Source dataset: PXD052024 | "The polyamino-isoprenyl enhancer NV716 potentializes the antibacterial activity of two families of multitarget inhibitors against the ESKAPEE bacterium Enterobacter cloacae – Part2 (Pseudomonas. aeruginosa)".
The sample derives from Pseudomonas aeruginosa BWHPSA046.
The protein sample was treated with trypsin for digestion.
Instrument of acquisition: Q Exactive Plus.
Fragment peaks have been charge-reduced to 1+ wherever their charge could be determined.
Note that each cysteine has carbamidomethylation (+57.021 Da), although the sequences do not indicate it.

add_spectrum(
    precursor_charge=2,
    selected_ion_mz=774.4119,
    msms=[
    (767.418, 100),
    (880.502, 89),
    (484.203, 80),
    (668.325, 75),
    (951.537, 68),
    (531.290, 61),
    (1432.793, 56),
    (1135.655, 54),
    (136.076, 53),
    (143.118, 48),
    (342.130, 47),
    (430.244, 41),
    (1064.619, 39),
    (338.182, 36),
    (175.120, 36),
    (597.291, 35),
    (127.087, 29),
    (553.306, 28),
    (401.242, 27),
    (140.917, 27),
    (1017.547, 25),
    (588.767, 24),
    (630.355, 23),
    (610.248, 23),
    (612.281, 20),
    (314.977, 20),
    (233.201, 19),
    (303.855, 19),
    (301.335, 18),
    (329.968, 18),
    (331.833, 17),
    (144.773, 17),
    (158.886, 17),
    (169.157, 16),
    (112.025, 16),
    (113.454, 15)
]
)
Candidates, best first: {"DPEAALAIHVTPSAR": "low", "DPEAALALHVTPSAR": "low"}
Mass alone cannot separate the I and L versions.
Interpreted peaks for the leading candidate: 767.418: y7, 880.502: y8, 484.203: b5, 668.325: b7, 951.537: y9, 531.290: y5, 1432.793: y14, 1135.655: y11, 342.130: b3, 430.244: y4, 1064.619: y10, 338.182: HVT internal, 175.120: y1, 597.291: b6, 1017.547: b10, 630.355: y6